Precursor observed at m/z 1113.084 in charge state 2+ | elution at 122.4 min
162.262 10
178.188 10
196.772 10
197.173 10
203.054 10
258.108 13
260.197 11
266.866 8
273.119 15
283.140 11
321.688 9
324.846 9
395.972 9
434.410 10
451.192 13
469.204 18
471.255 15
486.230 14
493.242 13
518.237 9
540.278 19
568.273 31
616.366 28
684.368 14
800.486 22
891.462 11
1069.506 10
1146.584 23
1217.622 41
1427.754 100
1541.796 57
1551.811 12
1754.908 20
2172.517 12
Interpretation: VVSNAGGVNPLAC[+57.0215]ADAIQEVIK, probability 0.90
Intensity explained: 62%; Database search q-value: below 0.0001; Precursor neutral mass: 2224.153 Da; Order not fixed by the main ion series: V1-A5, G6-V8, P10-L11, C13-D15, A16-I17, Q18-V20, I21-K22
What each peak is: y2 at 260.197, y5 at 616.366, y7 at 800.486, y10 at 1146.584, y11 at 1217.622, y13 at 1427.754, y14 at 1541.796, y17 at 1754.908, b5 at 471.255, b8 at 684.368, b7-NH3 at 568.273, int QE at 258.108, int SNA at 273.119

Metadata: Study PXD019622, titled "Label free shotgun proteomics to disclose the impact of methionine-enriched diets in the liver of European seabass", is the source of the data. The sample under study is from Dicentrarchus labrax. Experimental condition: material: liver; time: 85 days of feeding. The protease used was trypsin. For these measurements the instrument was Q Exactive.